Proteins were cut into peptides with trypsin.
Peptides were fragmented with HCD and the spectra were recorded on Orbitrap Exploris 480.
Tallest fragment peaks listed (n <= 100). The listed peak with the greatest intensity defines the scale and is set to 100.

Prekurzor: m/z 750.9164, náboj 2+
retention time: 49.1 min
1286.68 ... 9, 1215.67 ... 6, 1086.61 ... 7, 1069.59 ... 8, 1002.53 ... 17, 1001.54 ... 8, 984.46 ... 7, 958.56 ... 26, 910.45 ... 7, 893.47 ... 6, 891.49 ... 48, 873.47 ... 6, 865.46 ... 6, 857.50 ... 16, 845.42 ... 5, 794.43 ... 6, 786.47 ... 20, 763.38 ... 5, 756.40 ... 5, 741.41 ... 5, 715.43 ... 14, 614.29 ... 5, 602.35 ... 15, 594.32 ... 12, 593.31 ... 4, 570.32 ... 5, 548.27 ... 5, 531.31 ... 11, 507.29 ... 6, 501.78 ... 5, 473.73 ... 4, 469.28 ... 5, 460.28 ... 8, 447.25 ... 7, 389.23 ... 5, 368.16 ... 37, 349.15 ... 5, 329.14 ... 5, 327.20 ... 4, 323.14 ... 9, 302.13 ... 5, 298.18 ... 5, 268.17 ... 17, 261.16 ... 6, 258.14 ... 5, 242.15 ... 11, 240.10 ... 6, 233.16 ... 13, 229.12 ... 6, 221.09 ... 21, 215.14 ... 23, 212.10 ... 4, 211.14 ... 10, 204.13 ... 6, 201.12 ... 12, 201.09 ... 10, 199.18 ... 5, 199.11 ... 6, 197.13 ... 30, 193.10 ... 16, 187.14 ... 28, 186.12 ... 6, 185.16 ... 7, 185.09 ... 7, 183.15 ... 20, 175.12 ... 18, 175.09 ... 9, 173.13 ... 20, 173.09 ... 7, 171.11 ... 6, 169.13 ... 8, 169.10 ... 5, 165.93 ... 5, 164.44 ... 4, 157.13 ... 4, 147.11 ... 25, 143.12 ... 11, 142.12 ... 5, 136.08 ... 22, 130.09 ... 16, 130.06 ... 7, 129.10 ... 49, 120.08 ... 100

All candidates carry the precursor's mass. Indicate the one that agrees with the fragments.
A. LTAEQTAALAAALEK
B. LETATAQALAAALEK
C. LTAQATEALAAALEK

Answer: A
b and y ions matched in the spectrum: 13 for A, 8 for B and 10 for C.

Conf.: 0.99
Fragment ions: 129.10 = y1-H2O, 130.09 = y1-NH3, 147.11 = y1, 187.14 = a2, 197.13 = b2-H2O, 215.14 = b2, 258.14 = y2-H2O, 268.17 = b3-H2O, 302.13 = internal TAE, 327.20 = internal AALA, 329.14 = internal AEQ, 389.23 = y3, 460.28 = y4, 531.31 = y5, 602.35 = y6, 715.43 = y7, 786.47 = y8, 857.50 = y9, 958.56 = y10, 1069.59 = y11-NH3, 1086.61 = y11, 1215.67 = y12, 1286.68 = y13
Likely also present: GYFIQPTVFSNVK, 2+, precursor 750.40. Ions: 221.09 = b2, 368.16 = b3, 447.25 = y4, 594.32 = y5, 891.49 = y8